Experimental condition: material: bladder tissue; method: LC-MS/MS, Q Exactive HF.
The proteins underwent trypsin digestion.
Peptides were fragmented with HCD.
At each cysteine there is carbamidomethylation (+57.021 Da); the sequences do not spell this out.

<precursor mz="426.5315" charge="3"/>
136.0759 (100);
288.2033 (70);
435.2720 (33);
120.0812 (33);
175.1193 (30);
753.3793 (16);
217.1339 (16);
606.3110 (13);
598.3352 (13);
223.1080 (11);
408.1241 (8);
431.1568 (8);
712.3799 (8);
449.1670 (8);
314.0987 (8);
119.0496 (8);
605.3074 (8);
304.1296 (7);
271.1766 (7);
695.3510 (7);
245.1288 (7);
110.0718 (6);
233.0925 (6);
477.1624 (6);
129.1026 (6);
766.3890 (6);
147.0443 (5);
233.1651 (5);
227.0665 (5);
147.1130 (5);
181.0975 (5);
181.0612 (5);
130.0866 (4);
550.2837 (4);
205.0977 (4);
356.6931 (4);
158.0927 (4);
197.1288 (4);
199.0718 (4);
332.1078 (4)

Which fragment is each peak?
[(175.1193, "y1"), (288.2033, "y2"), (435.2720, "y3"), (598.3352, "y4"), (712.3799, "y5"), (356.6931, "y5 2+"), (332.1078, "b3"), (158.0927, "y1-NH3"), (271.1766, "y2-NH3"), (695.3510, "y5-NH3"), (766.3890, "y6-NH3"), (227.0665, "b2-H2O"), (314.0987, "b3-H2O"), (477.1624, "b4-H2O"), (120.0812, "imm. F"), (136.0759, "imm. Y")]

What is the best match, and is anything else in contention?
EDSYANYFIR
Estimated confidence: almost certain, 99%
Competing matches: none close

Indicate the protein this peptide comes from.
Bargin (BARGIN, Q6ZT62), residues 228 to 237 (shared; other genes: 1).

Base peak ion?
For m/z 136.0759, the assignment is imm. Y: the immonium ion of tyrosine.